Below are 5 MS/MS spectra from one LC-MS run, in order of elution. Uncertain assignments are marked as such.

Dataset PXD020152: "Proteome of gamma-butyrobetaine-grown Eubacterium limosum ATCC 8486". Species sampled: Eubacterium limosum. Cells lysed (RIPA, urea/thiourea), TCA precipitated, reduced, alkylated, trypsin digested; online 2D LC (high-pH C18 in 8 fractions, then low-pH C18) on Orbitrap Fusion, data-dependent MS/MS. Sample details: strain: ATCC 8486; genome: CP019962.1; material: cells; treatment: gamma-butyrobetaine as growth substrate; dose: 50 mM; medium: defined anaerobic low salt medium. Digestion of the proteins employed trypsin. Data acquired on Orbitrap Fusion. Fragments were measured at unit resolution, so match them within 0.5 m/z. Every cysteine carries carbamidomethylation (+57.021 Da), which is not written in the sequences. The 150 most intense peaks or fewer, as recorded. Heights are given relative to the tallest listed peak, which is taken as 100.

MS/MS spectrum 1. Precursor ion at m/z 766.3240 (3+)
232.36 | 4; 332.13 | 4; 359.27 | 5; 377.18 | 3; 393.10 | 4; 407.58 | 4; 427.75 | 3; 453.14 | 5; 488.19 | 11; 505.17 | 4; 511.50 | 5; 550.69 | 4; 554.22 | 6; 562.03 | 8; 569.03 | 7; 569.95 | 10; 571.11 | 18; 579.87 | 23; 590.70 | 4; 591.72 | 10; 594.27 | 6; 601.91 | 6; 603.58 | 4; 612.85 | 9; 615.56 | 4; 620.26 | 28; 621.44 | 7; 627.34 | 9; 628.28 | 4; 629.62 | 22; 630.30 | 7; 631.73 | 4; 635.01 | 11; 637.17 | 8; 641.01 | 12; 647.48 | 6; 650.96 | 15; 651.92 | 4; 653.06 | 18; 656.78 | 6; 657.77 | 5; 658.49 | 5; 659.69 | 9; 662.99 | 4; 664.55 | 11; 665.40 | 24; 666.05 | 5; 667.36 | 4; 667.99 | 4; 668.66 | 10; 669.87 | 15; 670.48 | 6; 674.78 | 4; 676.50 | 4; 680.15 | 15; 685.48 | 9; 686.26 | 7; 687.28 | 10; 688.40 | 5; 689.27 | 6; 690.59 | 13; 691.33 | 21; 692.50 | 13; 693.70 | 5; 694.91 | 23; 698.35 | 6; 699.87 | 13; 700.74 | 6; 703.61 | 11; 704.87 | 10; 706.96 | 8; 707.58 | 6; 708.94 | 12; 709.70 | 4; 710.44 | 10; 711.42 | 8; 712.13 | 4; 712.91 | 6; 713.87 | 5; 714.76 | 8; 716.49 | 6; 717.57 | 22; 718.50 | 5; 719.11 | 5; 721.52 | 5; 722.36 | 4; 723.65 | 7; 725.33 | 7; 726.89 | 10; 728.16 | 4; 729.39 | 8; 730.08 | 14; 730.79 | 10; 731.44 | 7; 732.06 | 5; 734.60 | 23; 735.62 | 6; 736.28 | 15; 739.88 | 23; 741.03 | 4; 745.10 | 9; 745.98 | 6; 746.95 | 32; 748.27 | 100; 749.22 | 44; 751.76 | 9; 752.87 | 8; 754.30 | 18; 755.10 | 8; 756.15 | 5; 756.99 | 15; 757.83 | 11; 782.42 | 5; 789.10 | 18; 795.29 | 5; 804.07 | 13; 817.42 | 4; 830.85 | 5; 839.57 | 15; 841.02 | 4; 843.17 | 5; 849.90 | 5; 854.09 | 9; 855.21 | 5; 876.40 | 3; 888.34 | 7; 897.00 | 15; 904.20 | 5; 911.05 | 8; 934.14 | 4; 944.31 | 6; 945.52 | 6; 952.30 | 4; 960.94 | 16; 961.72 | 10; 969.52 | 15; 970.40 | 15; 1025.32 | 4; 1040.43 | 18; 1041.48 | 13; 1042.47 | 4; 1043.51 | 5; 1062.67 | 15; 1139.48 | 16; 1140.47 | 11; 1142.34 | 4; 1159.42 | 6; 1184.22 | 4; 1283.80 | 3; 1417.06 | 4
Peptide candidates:
- EREGDNDENVVADYADQN[Deamidated]SR | moderate, 70%
- EREGDNDENVVADYADQ[Deamidated]NSR | very low, 20%
- other | very low, 10%
Too few site-determining ions to place the modification firmly.
Protein: Amidophosphoribosyltransferase (B2M23_19160, A0AAC9W4N7) | Position in protein: 404-423 | Protein's organism: Eubacterium limosum
Annotated peaks (best match): y3 = 377.18; y4 = 505.17; y5 = 620.26; y6 = 691.33; y8 = 969.52; y9 = 1040.43; y10 = 1139.48; b10++ = 579.87; b11++ = 629.62; b14++ = 804.07; b15++ = 839.57; b16++ = 897.00; b17++ = 960.94; y4-NH3 = 488.19; y5 isotope = 621.44; y9 isotope = 1041.48

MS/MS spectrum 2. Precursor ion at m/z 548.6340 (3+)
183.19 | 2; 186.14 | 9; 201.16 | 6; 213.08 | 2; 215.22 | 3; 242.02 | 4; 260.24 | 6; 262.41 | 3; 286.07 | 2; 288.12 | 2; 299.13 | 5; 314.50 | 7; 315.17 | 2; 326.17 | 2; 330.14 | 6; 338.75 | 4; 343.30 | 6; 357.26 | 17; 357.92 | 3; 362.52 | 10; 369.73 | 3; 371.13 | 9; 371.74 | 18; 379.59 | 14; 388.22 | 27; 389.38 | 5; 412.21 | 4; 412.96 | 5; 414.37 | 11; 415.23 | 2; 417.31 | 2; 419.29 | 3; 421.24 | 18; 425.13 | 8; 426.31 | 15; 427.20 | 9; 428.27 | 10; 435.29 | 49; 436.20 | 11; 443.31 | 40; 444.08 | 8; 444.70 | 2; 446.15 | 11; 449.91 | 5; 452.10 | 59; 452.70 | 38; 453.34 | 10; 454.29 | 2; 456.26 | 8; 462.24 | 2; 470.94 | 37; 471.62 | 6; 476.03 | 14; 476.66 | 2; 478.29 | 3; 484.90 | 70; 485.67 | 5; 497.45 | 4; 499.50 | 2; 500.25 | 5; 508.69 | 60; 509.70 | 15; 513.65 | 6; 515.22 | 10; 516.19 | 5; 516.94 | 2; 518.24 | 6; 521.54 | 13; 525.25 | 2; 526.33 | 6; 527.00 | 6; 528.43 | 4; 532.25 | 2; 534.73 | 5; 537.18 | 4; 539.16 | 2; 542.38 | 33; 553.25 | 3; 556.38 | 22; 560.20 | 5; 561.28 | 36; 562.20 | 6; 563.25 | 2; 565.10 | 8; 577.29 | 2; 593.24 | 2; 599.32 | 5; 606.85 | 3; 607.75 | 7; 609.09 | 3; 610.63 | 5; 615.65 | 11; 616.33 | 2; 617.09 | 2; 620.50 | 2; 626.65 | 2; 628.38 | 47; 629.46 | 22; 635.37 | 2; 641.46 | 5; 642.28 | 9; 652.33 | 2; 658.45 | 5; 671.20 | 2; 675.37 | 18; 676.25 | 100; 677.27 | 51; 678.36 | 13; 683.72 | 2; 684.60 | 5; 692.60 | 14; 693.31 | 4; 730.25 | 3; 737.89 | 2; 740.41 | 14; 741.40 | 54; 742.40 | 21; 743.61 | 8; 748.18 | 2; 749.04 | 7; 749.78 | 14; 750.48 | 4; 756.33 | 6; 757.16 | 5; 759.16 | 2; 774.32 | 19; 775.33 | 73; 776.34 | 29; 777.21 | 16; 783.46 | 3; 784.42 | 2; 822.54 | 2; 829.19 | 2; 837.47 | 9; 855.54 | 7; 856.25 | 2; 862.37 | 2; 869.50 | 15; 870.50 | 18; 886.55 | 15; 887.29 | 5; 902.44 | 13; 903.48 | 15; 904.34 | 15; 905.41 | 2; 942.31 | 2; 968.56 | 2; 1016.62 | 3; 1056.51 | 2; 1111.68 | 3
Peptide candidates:
- GKDITIIQVDN[Deamidated]GELK | very high, 98%
Formula: C71H122N18O26 | Order not shown by the fragments: G1-K2, D3-I4, G12-E13, L14-K15
Annotated peaks: y2 = 260.24; y4 = 446.15; y5 = 561.28; y6 = 676.25; y7 = 775.33; y7++ = 388.22; y8 = 903.48; y8++ = 452.10; y9++ = 508.69; y11++ = 615.65; b2 = 186.14; b5 = 515.22; b7 = 741.40; b8 = 869.50; b8++ = 435.29; b9 = 968.56; b9++ = 484.90; b10++ = 542.38; y8-H2O++ = 443.31; y10-H2O++ = 556.38; b8-H2O++ = 426.31; b14-H2O++ = 740.41; b7++ or y3-H2O = 371.13; b12++ or b6 = 628.38; b5 isotope = 516.19; y5 isotope = 562.20; y6 isotope = 677.27; b7 isotope = 742.40; y7 isotope = 776.34

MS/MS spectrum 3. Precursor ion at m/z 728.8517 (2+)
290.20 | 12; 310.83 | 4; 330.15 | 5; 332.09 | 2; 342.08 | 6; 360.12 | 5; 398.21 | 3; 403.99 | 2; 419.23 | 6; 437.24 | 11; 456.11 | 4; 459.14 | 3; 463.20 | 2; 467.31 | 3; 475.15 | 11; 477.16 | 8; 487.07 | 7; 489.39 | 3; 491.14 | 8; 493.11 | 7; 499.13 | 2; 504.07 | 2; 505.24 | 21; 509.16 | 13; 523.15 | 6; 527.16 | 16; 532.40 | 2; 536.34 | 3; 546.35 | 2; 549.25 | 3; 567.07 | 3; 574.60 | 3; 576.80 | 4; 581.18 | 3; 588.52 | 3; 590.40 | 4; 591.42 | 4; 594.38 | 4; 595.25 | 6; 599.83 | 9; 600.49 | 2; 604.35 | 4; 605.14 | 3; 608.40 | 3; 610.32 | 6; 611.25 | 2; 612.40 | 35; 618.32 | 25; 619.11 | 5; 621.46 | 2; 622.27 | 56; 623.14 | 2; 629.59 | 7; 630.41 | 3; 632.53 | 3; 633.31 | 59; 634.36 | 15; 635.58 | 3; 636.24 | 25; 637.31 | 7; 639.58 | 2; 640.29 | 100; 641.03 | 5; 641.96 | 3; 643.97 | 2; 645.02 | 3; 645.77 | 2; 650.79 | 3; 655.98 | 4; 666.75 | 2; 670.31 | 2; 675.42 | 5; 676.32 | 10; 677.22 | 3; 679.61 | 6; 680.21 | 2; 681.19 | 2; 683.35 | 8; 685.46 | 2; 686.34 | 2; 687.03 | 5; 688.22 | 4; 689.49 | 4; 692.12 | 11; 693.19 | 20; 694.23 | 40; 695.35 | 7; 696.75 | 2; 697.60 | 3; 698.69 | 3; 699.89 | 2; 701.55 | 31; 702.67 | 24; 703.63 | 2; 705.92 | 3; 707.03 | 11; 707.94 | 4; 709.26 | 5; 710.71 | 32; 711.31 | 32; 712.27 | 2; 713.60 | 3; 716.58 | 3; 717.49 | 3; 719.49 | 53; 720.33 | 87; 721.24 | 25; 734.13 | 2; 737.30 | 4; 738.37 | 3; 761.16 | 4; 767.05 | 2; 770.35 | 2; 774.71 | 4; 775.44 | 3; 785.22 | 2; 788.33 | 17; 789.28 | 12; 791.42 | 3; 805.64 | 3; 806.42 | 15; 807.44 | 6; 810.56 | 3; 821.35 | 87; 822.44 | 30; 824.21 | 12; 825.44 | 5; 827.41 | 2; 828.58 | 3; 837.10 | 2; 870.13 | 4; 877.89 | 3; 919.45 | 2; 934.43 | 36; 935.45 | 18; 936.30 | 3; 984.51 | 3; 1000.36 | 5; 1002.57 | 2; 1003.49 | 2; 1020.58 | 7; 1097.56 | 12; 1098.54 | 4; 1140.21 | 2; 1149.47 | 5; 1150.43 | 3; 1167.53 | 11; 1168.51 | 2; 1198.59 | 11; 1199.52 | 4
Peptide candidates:
- EETYLTSPVFN[Deamidated]R | very high, 99%
Formula: C65H97N15O23 | Order not shown by the fragments: N11-R12
Annotated peaks: y2 = 290.20; y3 = 437.24; y4 = 536.34; y5 = 633.31; y6 = 720.33; y7 = 821.35; y8 = 934.43; y9 = 1097.56; y10 = 1198.59; y10++ = 599.83; b3 = 360.12; b4 = 523.15; b5 = 636.24; b6 = 737.30; b7 = 824.21; b10 = 1167.53; b3-H2O = 342.08; b4-H2O = 505.24; b5-H2O = 618.32; b10-H2O = 1149.47; a3 = 332.09; precursor-H2O++ = 719.49; y5 isotope = 634.36; b5 isotope = 637.31; y6 isotope = 721.24; y7 isotope = 822.44; y8 isotope = 935.45; y9 isotope = 1098.54; b10-H2O isotope = 1150.43; b10 isotope = 1168.51; y10 isotope = 1199.52

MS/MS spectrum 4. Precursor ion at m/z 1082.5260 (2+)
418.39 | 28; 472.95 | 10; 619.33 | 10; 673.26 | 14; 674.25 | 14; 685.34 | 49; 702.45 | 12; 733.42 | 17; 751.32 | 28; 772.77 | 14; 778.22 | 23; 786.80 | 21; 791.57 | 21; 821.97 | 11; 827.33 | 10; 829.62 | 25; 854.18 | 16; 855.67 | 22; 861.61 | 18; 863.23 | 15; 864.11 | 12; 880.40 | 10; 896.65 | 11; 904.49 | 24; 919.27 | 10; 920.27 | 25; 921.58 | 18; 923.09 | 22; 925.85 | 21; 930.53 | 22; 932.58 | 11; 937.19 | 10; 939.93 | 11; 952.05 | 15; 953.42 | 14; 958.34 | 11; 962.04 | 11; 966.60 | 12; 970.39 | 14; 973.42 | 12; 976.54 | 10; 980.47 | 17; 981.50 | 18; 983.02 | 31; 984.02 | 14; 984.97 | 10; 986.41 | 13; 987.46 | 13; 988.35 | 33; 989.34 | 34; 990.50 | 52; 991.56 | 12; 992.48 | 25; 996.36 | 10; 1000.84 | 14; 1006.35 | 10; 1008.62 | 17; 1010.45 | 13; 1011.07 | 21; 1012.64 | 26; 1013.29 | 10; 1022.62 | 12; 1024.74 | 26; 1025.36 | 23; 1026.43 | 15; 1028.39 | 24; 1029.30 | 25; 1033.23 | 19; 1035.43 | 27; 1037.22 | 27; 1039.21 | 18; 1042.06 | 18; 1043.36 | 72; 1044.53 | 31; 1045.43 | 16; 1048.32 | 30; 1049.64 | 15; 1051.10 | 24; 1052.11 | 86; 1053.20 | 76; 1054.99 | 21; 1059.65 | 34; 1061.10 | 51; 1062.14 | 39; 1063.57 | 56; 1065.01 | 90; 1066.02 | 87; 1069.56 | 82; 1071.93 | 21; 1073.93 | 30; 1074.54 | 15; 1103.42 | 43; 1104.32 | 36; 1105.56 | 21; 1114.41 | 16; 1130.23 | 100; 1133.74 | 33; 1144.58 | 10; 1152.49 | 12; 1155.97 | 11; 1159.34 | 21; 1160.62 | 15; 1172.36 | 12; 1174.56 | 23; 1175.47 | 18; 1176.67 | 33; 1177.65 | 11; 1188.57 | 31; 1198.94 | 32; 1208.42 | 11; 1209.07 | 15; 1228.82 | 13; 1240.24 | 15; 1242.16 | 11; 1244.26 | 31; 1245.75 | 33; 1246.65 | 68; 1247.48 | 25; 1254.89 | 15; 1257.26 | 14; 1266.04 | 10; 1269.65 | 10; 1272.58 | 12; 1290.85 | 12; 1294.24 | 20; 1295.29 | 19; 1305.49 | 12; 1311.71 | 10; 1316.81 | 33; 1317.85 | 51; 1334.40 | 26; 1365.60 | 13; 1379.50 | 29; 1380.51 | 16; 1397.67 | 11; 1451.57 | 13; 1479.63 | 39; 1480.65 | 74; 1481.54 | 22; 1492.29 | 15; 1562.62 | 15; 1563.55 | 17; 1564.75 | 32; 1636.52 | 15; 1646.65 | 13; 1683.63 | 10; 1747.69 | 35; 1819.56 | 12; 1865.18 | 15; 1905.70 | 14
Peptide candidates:
- ADAEQAVYAAADN[Deamidated]SLAAIAAEK | high, 85%
- other | very low, 15%
Formula: C92H146N24O36 | Protein: Peptidoglycan DD-metalloendopeptidase family protein (B2M23_18130, A0AAC9W4N0) | Position in protein: 222-243 | Protein's organism: Eubacterium limosum | Order not shown by the fragments: A1-V7, N13-L15, A17-I18, A19-K22
Annotated peaks: y4 = 418.39; y7 = 673.26; y10 = 988.35; y11 = 1103.42; y12 = 1174.56; y13 = 1245.75; y14 = 1316.81; y15 = 1479.63; b7 = 685.34; b9 = 919.27; b10 = 990.50; b12 = 1176.67; b16 = 1562.62; b10-NH3 = 973.42; b10 isotope = 991.56; y11 isotope = 1104.32; y12 isotope = 1175.47; b12 isotope = 1177.65; b16 isotope = 1563.55

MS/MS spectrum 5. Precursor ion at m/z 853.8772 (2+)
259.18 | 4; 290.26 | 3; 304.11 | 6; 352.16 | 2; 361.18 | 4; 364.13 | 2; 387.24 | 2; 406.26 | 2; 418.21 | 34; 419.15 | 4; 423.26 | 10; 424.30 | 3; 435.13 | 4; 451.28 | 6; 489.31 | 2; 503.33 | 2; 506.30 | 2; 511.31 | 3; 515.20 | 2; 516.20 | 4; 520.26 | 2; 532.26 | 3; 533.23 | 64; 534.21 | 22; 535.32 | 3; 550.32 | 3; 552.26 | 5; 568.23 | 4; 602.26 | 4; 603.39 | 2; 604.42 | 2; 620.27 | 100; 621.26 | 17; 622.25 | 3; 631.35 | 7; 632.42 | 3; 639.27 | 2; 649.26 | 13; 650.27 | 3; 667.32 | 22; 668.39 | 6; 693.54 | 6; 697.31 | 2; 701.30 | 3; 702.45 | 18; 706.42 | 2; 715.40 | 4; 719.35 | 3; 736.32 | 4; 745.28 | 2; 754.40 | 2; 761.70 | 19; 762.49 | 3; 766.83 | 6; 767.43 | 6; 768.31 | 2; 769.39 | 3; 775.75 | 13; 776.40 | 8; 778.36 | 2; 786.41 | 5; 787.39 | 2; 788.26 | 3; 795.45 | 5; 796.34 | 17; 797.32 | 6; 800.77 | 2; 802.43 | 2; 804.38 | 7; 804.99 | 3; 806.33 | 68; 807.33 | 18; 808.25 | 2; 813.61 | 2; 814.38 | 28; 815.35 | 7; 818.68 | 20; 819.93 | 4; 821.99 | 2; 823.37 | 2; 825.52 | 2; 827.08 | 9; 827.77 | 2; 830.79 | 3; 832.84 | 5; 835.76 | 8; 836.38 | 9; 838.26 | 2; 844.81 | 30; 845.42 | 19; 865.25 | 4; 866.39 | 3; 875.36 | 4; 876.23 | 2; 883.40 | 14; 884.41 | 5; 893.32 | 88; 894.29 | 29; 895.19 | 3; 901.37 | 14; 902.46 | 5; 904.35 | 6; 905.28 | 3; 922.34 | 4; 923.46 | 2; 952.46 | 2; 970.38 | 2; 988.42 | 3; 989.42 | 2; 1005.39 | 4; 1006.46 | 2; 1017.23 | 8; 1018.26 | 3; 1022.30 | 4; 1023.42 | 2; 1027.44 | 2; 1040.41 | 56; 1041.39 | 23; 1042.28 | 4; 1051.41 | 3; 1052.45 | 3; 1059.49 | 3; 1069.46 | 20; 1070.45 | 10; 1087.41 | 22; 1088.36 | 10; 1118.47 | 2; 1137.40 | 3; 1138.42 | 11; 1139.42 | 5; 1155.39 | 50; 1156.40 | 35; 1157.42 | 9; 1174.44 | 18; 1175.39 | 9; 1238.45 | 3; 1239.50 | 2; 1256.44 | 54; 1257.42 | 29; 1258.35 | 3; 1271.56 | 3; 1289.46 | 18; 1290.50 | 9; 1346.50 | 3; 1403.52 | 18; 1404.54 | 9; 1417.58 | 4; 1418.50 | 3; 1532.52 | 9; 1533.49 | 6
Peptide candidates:
- VGFFTDFSWSN[Deamidated]GADR | very high, 98%
Formula: C78H103N19O25 | Order not shown by the fragments: V1-G2
Annotated peaks: y2 = 290.26; y3 = 361.18; y4 = 418.21; y5 = 533.23; y6 = 620.27; y7 = 806.33; y8 = 893.32; y9 = 1040.41; y10 = 1155.39; y11 = 1256.44; y12 = 1403.52; y12++ = 702.45; y13++ = 775.75; b3 = 304.11; b4 = 451.28; b5 = 552.26; b6 = 667.32; b7 = 814.38; b8 = 901.37; b9 = 1087.41; b10 = 1174.44; b11 = 1289.46; b12 = 1346.50; b13 = 1417.58; b14 = 1532.52; y5-H2O = 515.20; y5-NH3 = 516.20; y6-H2O = 602.26; y7-H2O = 788.26; y8-H2O = 875.36; y10-H2O = 1137.40; y10-NH3 = 1138.42; y11-H2O = 1238.45; b6-H2O = 649.26; b7-H2O = 796.34; b8-H2O = 883.40; b9-H2O = 1069.46; b11-H2O = 1271.56; a4 = 423.26; a9 = 1059.49; precursor-H2O++ = 844.81; y4 isotope = 419.15; y6-H2O isotope = 603.39; y6 isotope = 621.26; b6 isotope = 668.39; b7-H2O isotope = 797.32; y7 isotope = 807.33; b7 isotope = 815.35; b8-H2O isotope = 884.41; y8 isotope = 894.29; b8 isotope = 902.46; y9 isotope = 1041.39; b9-H2O isotope = 1070.45; b9 isotope = 1088.36; y10-NH3 isotope = 1139.42; y10 isotope = 1156.40; b10 isotope = 1175.39; y11 isotope = 1257.42; b11 isotope = 1290.50; y12 isotope = 1404.54; b13 isotope = 1418.50; b14 isotope = 1533.49